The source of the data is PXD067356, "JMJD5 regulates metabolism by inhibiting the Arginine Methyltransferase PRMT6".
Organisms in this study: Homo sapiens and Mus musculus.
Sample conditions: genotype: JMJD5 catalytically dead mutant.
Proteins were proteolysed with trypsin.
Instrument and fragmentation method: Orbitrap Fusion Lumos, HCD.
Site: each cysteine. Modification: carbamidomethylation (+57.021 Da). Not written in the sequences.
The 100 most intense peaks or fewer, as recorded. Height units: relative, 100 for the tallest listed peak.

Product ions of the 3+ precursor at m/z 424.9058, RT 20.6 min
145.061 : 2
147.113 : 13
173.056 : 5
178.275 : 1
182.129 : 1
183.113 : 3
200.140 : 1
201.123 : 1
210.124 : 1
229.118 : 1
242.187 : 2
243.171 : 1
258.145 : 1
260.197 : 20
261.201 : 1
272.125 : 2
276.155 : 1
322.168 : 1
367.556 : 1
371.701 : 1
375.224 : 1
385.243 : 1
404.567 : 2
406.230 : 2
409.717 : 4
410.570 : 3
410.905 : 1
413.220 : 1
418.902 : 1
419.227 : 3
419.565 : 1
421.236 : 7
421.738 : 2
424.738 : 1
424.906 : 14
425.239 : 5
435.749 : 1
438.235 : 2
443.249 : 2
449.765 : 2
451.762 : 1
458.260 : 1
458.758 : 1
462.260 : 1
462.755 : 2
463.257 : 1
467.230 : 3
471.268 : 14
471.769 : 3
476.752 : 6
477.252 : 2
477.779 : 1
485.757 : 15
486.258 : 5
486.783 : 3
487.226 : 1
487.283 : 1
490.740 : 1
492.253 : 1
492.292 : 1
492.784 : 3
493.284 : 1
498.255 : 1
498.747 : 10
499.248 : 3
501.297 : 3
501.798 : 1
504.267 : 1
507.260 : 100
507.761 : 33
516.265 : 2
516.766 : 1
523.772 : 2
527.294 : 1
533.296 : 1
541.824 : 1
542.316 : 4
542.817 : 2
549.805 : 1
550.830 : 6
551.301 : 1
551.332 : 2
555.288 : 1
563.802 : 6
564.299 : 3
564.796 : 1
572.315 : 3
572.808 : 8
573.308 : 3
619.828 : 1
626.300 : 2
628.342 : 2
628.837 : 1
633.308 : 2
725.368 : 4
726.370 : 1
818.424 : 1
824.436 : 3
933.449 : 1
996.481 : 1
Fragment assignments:
147.113 y1 +K
260.197 y2 +L
375.224 y3 +D
462.260 y4 +S
451.762 y7(2+) +RQR
501.297 y8(2+) +V
550.830 y9(2+) +V
367.556 y9(3+)
173.056 b1 +[Carbamyl]-E
272.125 b2 +V
527.294 b4 +VR
406.230 b6(2+) +QR
507.260 b8(2+) +SD
563.802 b9(2+) +L
242.187 y2-18
243.171 y2-17
443.249 y7-17(2+)
492.292 y8-18(2+)
492.784 y8-17(2+)
541.824 y9-18(2+)
542.316 y9-17(2+)
996.481 b8-17
498.255 b8-18(2+)
498.747 b8-17(2+)
555.288 b9-17(2+)
145.061 a1
418.902 precursor-18(3+)
419.227 precursor-17(3+)
424.906 precursor(3+)
201.123 internal DL-28
229.118 internal DL
487.226 internal QRSD
261.201 y2 iso1
419.565 precursor-17(3+) iso1
425.239 precursor(3+) iso1
493.284 y8-17(2+) iso1
499.248 b8-17(2+) iso1
501.798 y8(2+) iso1
507.761 b8(2+) iso1
542.817 y9-17(2+) iso1
551.332 y9(2+) iso1
564.299 b9(2+) iso1
564.796 b9(2+) iso2
Candidate: [Carbamyl]-EVVRQRSDLK (high, 90%)
Mods: carbamylation on the N-terminus
Molecular formula: C52H93N19O18
Monoisotopic mass: 1271.6946 Da
Mass error: +0.8 ppm
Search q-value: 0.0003
Precursor neutral mass: 1271.696 Da